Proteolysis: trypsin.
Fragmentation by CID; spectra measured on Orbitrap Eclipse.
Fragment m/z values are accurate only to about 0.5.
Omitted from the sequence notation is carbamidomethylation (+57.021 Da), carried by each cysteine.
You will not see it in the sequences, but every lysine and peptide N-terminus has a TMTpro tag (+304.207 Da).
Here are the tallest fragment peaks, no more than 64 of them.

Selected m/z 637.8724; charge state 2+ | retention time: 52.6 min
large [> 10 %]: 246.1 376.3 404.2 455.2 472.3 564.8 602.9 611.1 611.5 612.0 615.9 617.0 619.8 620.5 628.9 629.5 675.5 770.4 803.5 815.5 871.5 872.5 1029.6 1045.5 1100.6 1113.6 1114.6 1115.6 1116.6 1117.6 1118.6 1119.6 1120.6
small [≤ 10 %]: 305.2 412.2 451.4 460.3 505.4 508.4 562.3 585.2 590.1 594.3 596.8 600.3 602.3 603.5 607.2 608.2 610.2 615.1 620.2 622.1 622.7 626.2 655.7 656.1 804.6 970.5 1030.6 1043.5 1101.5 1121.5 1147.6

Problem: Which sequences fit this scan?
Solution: VTGLQPEAR
Reliability: confident, 99%

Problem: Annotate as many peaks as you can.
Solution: 246.1 is y2 | 472.3 is y4 | 600.3 is y5 | 770.4 is y7 | 871.5 is y8 | 404.2 is b1 | 505.4 is b2 | 562.3 is b3 | 675.5 is b4 | 803.5 is b5 | 1029.6 is b7 | 1100.6 is b8 | 455.2 is y4-NH3 | 376.3 is a1 | 628.9 is precursor-H2O++ | 804.6 is b5 isotope | 872.5 is y8 isotope | 1030.6 is b7 isotope | 1101.5 is b8 isotope

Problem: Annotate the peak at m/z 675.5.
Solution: The peak at m/z 675.5 is assigned to b4, which represents the first 4 residues (VTGL), charge 1+.

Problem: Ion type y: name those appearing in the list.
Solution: y2, y4, y5, y7 and y8.